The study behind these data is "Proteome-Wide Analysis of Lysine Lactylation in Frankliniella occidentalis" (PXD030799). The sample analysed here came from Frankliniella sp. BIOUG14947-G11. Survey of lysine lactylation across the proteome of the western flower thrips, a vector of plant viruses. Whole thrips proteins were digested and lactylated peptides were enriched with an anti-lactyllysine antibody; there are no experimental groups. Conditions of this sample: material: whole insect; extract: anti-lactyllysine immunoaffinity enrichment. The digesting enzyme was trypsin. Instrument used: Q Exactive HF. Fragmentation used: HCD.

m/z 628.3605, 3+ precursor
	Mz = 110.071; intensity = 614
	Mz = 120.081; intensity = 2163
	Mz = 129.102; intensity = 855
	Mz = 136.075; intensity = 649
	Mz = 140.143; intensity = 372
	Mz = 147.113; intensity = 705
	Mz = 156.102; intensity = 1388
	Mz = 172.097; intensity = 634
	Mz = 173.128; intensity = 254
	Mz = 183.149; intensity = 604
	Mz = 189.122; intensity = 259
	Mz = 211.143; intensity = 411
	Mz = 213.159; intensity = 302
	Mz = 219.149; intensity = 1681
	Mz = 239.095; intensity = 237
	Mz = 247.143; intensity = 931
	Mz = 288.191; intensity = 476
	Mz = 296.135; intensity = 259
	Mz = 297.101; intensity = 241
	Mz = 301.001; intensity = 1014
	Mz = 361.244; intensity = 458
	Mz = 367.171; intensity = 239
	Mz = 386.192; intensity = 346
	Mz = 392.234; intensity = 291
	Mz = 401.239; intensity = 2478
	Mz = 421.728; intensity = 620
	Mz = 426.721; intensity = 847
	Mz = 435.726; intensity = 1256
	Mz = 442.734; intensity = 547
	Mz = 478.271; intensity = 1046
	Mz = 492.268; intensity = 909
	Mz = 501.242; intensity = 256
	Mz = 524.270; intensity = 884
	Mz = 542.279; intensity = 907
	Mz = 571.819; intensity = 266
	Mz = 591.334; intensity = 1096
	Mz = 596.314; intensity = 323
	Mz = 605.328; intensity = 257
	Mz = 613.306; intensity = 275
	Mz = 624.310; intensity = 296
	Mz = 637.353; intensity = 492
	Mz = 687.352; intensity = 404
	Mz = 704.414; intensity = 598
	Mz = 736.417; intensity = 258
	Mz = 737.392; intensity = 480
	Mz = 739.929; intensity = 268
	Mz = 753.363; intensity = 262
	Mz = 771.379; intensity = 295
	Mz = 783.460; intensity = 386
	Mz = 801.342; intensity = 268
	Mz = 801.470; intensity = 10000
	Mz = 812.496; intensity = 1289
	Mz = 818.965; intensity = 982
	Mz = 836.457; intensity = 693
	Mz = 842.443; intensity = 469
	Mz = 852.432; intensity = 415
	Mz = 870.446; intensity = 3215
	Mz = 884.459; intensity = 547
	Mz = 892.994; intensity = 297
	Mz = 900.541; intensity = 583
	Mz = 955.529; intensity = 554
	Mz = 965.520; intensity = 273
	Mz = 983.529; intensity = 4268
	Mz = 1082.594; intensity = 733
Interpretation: VFTGHAGK(lac)LVPLTETIK (probable, 90%)
Modified residues: lactylation on K8
Theoretical neutral mass: 1882.0564 Da
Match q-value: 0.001
Observed mass: 1882.060 Da
Ions assigned:
y1 +K	147.113
y3 +TI	361.244
y5 +TE	591.334
y6 +L	704.414
y7 +P	801.470
y7++	401.239
y8 +V	900.541
y13++	739.929
y15++ +TG	818.965
b2 +VF	247.143
b6	613.306
b8 +GK(lac)	870.446
b8++	435.726
b9 +L	983.529
b9++	492.268
b10 +V	1082.594
y1-H2O	129.102
y7-H2O	783.460
y7-H2O++	392.234
b8-H2O	852.432
b8-H2O++	426.721
b9-H2O	965.520
a2	219.149
a9	955.529
int. PL-CO	183.149
int. PL	211.143
int. LV	213.159
int. TGH	296.135
int. TGHA	367.171
int. PLTET	542.279
immonium H	110.071
immonium F	120.081